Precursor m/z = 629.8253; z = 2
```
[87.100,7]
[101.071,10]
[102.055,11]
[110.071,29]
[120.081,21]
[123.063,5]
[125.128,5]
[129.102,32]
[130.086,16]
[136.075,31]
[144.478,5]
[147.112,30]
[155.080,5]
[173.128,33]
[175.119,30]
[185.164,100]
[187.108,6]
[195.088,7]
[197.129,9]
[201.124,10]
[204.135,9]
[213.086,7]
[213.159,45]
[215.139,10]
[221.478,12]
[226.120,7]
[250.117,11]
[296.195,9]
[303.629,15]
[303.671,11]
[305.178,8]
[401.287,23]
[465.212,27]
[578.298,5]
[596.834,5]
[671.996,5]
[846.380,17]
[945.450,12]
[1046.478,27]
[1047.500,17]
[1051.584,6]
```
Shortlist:
1. VITVD(-h2o)GNIC(cam)TGK (prob. 85%)
Mods: dehydration on D5 and carbamidomethylation on C9
Theoretical neutral mass: 1257.6387 Da
Precursor error: -2.1 ppm
Backbone bonds with an ion: 8 of 11
Protein: NADH dehydrogenase [ubiquinone] 1 alpha subcomplex subunit 10, mitochondrial (NDUFA10, O95299)
Location: 59-70
Assigned peaks: y1-H2O 129.102 | y1-NH3 130.086 | y1 147.112 | internal TV-CO 173.128 | a2 185.164 | y2-NH3 187.108 | internal IT-H2O 197.129 | internal TV 201.124 | y2 204.135 | b2 213.159 | internal IT 215.139 | b3-H2O 296.195 | y3 305.178 | y4 465.212 | y5 578.298 | y8 846.380 | y9 945.450 | y10 1046.478

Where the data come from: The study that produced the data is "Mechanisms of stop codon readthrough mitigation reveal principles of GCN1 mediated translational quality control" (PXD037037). The study's record names Caenorhabditis elegans and Homo sapiens. Digestion was done with trypsin. The instrument in this experiment was Q Exactive HF; ions were fragmented by HCD.